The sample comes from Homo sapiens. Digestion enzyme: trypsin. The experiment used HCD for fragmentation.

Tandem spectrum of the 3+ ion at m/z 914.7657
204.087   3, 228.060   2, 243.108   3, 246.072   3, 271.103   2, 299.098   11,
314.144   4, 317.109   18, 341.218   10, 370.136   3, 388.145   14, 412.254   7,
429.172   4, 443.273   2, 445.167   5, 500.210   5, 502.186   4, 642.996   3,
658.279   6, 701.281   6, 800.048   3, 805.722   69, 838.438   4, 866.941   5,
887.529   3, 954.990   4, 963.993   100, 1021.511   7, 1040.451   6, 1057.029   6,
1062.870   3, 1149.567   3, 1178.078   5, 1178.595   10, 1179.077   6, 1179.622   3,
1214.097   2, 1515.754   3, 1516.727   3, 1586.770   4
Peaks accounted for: 228.060: b2-H2O; 243.108: int GGQ; 246.072: b2; 299.098: b3-H2O; 314.144: int AGGQ; 317.109: b3; 341.218: y3; 370.136: b4-H2O; 388.145: b4; 412.254: y4; 445.167: b5; 502.186: b6; 701.281: b8; 838.438: y16 2+; 866.941: y17 2+; 954.990: y19-H2O 2+; 963.993: y19 2+; 1021.511: y20 2+; 1040.451: y10; 1057.029: y21 2+; 1149.567: y23 2+; 1178.078: y24 2+
ID: [Carbamyl]-DSAAGGQADPPGPPLLSKPGDEDDAPPK
Posterior probability: 90%
PTMs: carbamylation on the N-terminus | Theoretical neutral mass: 2741.2780 Da | Error: -1.0 ppm | Intensity explained: 63% | From protein: AT-rich interactive domain-containing protein 1B (ARID1B, Q8NFD5) | Location: 247-274